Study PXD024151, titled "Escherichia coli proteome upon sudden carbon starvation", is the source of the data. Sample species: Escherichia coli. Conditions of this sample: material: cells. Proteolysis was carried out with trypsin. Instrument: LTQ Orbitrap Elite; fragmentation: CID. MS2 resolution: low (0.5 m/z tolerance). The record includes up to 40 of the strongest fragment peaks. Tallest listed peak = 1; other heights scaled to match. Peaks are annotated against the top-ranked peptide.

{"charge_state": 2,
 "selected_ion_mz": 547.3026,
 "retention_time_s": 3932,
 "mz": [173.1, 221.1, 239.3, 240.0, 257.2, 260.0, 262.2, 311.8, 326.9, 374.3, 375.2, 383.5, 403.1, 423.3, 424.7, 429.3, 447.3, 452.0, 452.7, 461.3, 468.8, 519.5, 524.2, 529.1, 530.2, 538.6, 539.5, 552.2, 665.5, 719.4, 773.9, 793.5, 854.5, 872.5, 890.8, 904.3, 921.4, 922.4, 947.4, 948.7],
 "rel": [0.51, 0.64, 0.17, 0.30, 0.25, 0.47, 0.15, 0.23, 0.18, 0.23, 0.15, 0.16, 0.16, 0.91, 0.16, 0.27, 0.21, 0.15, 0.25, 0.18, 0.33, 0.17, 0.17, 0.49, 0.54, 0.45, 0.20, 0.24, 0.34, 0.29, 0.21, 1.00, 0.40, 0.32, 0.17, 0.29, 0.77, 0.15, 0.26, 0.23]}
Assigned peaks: y2 +LK at 260.0 | y3 +Y at 423.3 | y4 +E at 552.2 | y5 +L at 665.5 | y6 +Q at 793.5 | y7 +Q at 921.4 | y7(2+) at 461.3 | b2 +TA at 173.1 | b4 +QQ at 429.3 | b8 at 947.4 | b5-H2O at 524.2 | parent-H2O(2+) at 538.6 | y7 iso1 at 922.4
Putative IDs:
#1 TAQQLEYLK | 99%
Molecular formula: C49H80N12O16
Calculated mass: 1092.5815 Da
Explained intensity: 45%
Backbone bonds with an ion: 7 of 8
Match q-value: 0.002
Source protein: Adenine phosphoribosyltransferase (apt, Q8XD48)
Residues: 4-12
Measured neutral mass: 1092.591 Da
Specificity: one end was not made by the enzyme